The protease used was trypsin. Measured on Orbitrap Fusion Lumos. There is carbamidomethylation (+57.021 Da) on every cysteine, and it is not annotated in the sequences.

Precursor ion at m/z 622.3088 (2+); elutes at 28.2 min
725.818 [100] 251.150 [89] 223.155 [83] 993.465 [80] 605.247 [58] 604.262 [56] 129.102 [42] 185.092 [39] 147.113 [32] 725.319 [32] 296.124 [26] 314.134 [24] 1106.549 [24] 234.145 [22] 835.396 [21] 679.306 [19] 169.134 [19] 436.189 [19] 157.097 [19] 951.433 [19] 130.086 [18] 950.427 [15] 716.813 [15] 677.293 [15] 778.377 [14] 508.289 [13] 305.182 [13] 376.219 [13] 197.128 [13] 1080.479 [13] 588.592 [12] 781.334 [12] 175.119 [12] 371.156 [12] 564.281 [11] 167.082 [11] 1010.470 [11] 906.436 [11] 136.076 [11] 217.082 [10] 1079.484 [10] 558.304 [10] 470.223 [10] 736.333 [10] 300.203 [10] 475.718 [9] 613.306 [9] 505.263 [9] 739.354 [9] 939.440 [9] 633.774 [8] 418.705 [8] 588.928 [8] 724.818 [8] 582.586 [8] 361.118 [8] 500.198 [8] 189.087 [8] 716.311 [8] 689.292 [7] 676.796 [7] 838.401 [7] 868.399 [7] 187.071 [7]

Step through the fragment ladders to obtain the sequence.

The precursor ion at m/z 622.3088 carries charge 2+, so its neutral mass is 1242.603 Da.

Series: y; read from: C-terminus; start: water plus a proton (19.018):
y1 147.113: +128.095 = K
y2 234.145: +87.032 = S
y3 305.182: +71.037 = A
y4 376.219: +71.037 = A
y5 505.263: +129.044 = E
y7 736.333: +231.070 = a gap, perhaps A + C(+57.02)
y8 835.396: +99.063 = V
y9 906.436: +71.040 = A
y10 993.465: +87.029 = S
y11 1106.549: +113.084 = L/I
Intact peptide (MH+) less the final y ion: 137.06 = H

b ions, from the N-terminus, starting at a proton (1.007):
b2 251.150: +250.143 = a gap, perhaps H + L/I
b? 508.289: +257.139 = a gap, perhaps E + K, or R + T
b? 739.354: +231.065 = a gap, perhaps A + C(+57.02)
b? 868.399: +129.045 = E
b? 939.440: +71.041 = A
b? 1010.470: +71.030 = A
From the final b ion to the full peptide (MH+, water subtracted): 215.13 = a gap, perhaps K + S

Result: HLSAV<gap 231.065>EAASK, incomplete where a mass is shown. L = Leu or Ile.

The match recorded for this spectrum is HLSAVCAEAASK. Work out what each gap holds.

231.065 = C[Carbamidomethyl]A (calculated 231.068)
The peptide's calculated mass is 1242.603 Da.

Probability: 0.99
What each peak is: y1-18 (129.10), y1-17 (130.09), y1 (147.11), a2 (223.16), y2 (234.15), b2 (251.15), y3 (305.18), internal CAE (361.12), y4 (376.22), b9^2 (470.22), y5 (505.26), b5 (508.29), parent-18^2 (613.31), y7 (736.33), b7 (739.35), y8 (835.40), b8 (868.40), y9 (906.44), b9 (939.44), y10 (993.47), b10 (1010.47), b11-18 (1079.48), b11-18 isotope (1080.48), y11 (1106.55)
Probably mixed in: VPSEPSGEENGVDKCEK (3+), giving b2 (197.13), y3 (436.19), y4 (564.28), y5 (679.31), y6 (778.38)